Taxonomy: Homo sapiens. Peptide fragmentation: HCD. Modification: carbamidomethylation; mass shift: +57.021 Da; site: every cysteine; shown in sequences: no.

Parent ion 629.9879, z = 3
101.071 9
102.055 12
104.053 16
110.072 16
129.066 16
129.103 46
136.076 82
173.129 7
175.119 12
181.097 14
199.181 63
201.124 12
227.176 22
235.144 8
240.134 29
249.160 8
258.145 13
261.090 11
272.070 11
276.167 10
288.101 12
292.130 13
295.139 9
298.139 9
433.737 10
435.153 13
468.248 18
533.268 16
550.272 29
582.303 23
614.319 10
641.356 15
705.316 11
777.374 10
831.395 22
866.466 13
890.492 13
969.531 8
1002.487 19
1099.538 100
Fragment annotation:
101.07  Q immonium
102.06  E immonium
104.05  M immonium
173.13  internal LS-CO
175.12  y1
199.18  a2
201.12  internal LS
227.18  b2
240.13  internal EK-H2O
258.15  internal EK
261.09  internal ME
276.17  y2
435.15  internal SSME
533.27  y4
550.27  y10(2+)
614.32  y11(2+)
705.32  y6
831.40  y15(2+)
1002.49  y9
1099.54  y10
Sequence: ILSSMEKPPSLGDQETR (prob. 0.99)
Modified residues: none
Formula: C79H134N22O29S
Theoretical neutral mass: 1886.9408 Da
Backbone bonds with an ion: 8 of 16
Protein: Sperm-associated antigen 7 (SPAG7, O75391)
Location: 8-24
Organism: Homo sapiens